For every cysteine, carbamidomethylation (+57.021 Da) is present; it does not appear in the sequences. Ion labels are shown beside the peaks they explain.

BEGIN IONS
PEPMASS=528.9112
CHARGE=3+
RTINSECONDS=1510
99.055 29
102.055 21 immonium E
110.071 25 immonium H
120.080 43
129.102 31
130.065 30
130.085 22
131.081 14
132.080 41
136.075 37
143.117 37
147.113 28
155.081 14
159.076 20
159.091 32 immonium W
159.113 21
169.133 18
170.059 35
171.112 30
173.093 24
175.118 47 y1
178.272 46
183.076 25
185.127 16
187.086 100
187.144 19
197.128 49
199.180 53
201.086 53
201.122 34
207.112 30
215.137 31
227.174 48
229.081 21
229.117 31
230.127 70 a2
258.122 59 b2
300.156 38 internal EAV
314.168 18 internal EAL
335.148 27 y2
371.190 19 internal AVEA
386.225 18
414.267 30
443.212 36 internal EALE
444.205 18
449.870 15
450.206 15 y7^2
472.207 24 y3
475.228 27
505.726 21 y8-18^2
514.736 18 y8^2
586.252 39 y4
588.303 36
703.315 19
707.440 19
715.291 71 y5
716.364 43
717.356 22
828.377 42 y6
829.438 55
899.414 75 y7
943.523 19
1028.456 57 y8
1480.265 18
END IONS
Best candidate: AWEAVEALENHCR (high)
Modified residues: only the fixed ones
Formula: C67H101N21O22S
Calculated monoisotopic mass: 1583.7151 Da
Precursor error: -2.1 ppm
Backbone bonds with an ion: 9 of 12
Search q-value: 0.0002
From protein: Mannosyl-oligosaccharide 1,2-alpha-mannosidase IA (MAN1A1, P33908)
Position in protein: 568-580
Neutral mass: 1583.712 Da
Specificity: one end was not made by the enzyme

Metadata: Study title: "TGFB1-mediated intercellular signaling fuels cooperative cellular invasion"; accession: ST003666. The sample comes from Homo sapiens. The study asks how leader and follower cell subpopulations, isolated from a collectively invading cancer cell population by image-guided selection (SaGA), communicate during cooperative invasion. Conditioned media from the two subpopulations were compared by label-free proteomics to define differences in their secreted proteins. The sample: material: conditioned medium; strain: follower subpopulation. The enzyme used for digestion was trypsin. Fragment spectra were generated by HCD and measured on Thermo Orbitrap Fusion Lumos Tribrid.